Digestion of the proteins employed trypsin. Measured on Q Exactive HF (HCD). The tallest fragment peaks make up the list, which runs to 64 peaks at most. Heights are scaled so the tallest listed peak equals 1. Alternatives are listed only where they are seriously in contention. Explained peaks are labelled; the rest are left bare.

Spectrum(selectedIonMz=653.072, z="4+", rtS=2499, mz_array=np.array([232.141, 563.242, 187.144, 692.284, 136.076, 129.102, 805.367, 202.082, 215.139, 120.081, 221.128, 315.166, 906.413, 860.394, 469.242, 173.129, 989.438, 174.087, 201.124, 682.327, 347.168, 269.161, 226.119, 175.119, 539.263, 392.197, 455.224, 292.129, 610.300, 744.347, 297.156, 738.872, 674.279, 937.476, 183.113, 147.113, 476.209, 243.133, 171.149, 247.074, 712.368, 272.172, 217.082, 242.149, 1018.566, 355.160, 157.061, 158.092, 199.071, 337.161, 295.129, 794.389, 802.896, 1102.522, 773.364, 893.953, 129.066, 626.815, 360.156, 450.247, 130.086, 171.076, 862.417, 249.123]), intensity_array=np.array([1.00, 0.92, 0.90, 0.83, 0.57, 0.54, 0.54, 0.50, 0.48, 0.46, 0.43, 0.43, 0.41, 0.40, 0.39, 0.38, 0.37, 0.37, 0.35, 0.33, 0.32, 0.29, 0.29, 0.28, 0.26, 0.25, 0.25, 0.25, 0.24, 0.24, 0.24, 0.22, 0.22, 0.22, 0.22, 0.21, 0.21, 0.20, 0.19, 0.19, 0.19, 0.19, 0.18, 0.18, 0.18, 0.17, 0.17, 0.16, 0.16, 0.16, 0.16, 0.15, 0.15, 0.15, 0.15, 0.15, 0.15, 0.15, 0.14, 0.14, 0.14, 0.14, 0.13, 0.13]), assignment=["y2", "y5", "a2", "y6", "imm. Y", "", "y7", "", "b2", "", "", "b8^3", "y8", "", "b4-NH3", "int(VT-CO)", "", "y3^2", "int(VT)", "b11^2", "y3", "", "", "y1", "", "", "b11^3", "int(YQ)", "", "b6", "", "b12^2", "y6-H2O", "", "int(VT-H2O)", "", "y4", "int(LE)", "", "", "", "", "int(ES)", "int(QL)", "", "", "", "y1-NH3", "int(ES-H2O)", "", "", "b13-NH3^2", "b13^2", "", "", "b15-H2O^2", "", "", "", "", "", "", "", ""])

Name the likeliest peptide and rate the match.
{"TLDREEKAEYQLQVTLESEDGR": "99%"}

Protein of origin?
Cadherin-16 (Cdh16, O88338), residues 85 to 106.

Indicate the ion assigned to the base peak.
You are looking at y2 at m/z 232.141, which corresponds to the last 2 residues (GR), charge 1+.

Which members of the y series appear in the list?
y1, y2, y3, y4, y5, y6, y7 and y8.

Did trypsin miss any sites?
Yes; the enzyme missed 2, after R4 and K7.